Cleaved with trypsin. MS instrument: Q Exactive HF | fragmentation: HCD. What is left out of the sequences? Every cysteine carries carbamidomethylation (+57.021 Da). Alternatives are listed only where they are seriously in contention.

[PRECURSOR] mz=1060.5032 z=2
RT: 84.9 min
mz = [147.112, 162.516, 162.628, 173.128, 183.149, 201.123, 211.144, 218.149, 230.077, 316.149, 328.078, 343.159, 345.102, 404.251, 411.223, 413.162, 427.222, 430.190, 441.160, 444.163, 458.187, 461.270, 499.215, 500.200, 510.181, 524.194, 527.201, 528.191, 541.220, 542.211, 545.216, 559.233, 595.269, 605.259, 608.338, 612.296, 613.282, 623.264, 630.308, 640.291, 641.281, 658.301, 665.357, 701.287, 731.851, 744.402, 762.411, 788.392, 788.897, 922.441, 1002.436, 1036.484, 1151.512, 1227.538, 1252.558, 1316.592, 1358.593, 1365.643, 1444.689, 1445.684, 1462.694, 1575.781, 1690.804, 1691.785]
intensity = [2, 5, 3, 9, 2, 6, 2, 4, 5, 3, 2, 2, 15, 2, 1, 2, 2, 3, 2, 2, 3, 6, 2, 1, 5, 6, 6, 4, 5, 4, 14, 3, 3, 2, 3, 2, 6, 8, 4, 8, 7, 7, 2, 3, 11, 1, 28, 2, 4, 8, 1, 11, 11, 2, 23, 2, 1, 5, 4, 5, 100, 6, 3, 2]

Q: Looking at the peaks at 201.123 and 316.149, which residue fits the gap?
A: The gap equals 115.026 and corresponds to aspartate (D), which has a residue mass of 115.027.

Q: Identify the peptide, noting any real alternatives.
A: TVDNDLPITDNCPGFGSVAK
Probability correct: 0.99
Next best: nothing close

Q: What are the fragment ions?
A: 1462.69: y14; 762.41: y8; 1252.56: y12; 345.10: DND internal; 545.22: b5; 1036.48: y10; 731.85: y14(2+); 1151.51: y11; 173.13: a2; 640.29: b6-H2O; 922.44: y9; 641.28: b6-NH3; 658.30: b6; 1575.78: y15; 461.27: y5; 201.12: b2; 230.08: DN internal; 1445.68: y14-H2O 13C; 1365.64: y13; 1444.69: y14-H2O; 528.19: b5-NH3; 630.31: a6; 218.15: y2; 788.90: y15(2+) 13C; 430.19: b4; 458.19: DNDL internal; 608.34: y6; 316.15: b3; 701.29: PITDNC internal; 1690.80: y16; 343.16: NDL internal; 413.16: b4-NH3; 788.39: y15(2+); 183.15: LP-CO internal; 665.36: y7; 147.11: y1; 211.14: LP internal; 404.25: y4; 744.40: y8-H2O; 1358.59: b12